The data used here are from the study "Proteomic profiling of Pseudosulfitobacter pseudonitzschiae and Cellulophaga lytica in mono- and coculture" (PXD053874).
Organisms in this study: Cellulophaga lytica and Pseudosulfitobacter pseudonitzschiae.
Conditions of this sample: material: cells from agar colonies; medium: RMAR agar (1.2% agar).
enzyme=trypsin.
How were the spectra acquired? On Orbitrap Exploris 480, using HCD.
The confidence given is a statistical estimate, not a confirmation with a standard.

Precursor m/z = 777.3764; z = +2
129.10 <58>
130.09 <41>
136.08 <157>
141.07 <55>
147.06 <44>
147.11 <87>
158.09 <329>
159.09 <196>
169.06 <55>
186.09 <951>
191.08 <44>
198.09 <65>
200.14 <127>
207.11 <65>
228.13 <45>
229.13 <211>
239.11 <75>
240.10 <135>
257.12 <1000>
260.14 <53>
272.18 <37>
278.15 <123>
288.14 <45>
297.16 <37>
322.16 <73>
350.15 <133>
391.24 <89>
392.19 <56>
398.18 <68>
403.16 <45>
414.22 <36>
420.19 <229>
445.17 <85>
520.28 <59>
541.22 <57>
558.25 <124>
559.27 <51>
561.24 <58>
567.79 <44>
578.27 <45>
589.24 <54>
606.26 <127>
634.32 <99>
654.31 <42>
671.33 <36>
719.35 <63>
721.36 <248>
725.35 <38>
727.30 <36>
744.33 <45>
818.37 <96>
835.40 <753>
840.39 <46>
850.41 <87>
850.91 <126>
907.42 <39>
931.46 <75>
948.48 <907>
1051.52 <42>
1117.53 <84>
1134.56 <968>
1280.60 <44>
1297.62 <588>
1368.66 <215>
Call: NAAYWLNSNEIMK
P(correct): 99%
Mods: none; Formula: C69H104N18O21S; Bond coverage: 11 of 12; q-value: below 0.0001; From protein: Peptidase M14 carboxypeptidase A (Celly_0132, F0RG07); Taxon: Cellulophaga lytica; Residues the ladder does not order: N1-A2
Peak assignments: 129.10 (y(1)-H2O); 130.09 (y(1)-NH3); 136.08 (Y immonium); 147.11 (y(1)); 158.09 (a(2)); 159.09 (W immonium); 169.06 (b(2)-NH3); 186.09 (b(2)); 200.14 (internal LN-CO); 228.13 (internal LN); 229.13 (a(3)); 239.11 (b(3)-H2O); 240.10 (b(3)-NH3); 257.12 (b(3)); 260.14 (y(2)-H2O); 278.15 (y(2)); 322.16 (internal YW-CO); 350.15 (internal YW); 391.24 (y(3)); 392.19 (a(4)); 403.16 (b(4)-NH3); 414.22 (internal WLN); 420.19 (b(4)); 445.17 (internal NSNE); 520.28 (y(4)); 559.27 (y(9)-NH3^2); 578.27 (a(5)); 589.24 (b(5)-NH3); 606.26 (b(5)); 634.32 (y(5)); 719.35 (b(6)); 721.36 (y(6)); 818.37 (y(7)-NH3); 835.40 (y(7)); 931.46 (y(8)-NH3); 948.48 (y(8)); 1117.53 (y(9)-NH3); 1134.56 (y(9)); 1280.60 (y(10)-NH3); 1297.62 (y(10)); 1368.66 (y(11))